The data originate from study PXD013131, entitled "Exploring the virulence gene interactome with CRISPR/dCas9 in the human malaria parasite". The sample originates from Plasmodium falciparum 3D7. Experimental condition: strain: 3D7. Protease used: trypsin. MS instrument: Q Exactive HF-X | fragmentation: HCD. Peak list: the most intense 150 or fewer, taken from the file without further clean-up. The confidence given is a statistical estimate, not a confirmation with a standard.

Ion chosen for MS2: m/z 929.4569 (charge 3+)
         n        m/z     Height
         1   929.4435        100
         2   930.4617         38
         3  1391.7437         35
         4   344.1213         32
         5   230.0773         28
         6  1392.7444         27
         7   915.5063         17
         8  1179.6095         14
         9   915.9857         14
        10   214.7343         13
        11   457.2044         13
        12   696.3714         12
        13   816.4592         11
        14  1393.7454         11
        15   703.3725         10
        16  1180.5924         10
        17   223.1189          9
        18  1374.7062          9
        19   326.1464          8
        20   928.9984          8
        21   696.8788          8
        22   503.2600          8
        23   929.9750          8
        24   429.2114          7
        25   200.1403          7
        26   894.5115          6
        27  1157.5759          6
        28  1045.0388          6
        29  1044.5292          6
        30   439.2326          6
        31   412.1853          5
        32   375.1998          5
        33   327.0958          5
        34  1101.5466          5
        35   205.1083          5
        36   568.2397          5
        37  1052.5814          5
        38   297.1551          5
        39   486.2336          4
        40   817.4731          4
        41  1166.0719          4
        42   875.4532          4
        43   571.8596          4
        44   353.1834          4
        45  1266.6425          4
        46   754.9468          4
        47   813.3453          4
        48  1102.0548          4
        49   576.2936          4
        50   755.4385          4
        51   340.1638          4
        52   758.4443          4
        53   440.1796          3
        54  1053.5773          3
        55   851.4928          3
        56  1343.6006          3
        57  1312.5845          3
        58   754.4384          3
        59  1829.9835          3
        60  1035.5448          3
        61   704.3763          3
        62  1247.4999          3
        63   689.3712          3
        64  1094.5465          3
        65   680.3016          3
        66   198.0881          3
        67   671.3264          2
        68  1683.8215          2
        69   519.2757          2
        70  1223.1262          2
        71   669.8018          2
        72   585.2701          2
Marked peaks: 375.1998 (y3 +NNK); 503.2600 (y4 +Q); 703.3725 (y6 +SI); 816.4592 (y7 +L); 1052.5814 (y9 +HV); 1391.7437 (y12 +PNQ); 696.3714 (y12²⁺); 1829.9835 (y16); 1044.5292 (y19²⁺ +GSN); 1101.5466 (y20²⁺ +N); 230.0773 (b2 +ND); 344.1213 (b3 +N); 457.2044 (b4 +I); 585.2701 (b5 +Q); 486.2336 (y4-NH3); 1035.5448 (y9-NH3); 1374.7062 (y12-NH3); 327.0958 (b3-NH3); 440.1796 (b4-NH3); 568.2397 (b5-NH3); 429.2114 (a4); 326.1464 (int(NPN)); 340.1638 (int(PNQ)); 439.2326 (int(PNNI)); 576.2936 (int(PNQHV)); 689.3712 (int(PNQHVL)); 696.8788 (y12²⁺ 13C); 704.3763 (y6 13C); 1045.0388 (y19²⁺ 13C); 1053.5773 (y9 13C); 1102.0548 (y20²⁺ 13C); 1392.7444 (y12 13C); 1393.7454 (y12 13C2)
Peptide call: NDNIQNGSNPNNIPNQHVLSIQNNK - very strong, 99%
Modified residues: none; Elemental formula: C114H184N40O42; Precursor error: -0.1 ppm; Share of listed intensity explained: 47%; Cleavages seen: 12 of 24; Protein match: Protein GCN20 (PF3D7_1121700, Q8IIE9); Location: 70-94; Species: Plasmodium falciparum; Neutral mass: 2785.349 Da; Order not fixed by the main ion series: N1-D2, G7-N9, P10-I13, P14-Q16, H17-V18, S20-I21, N23-K25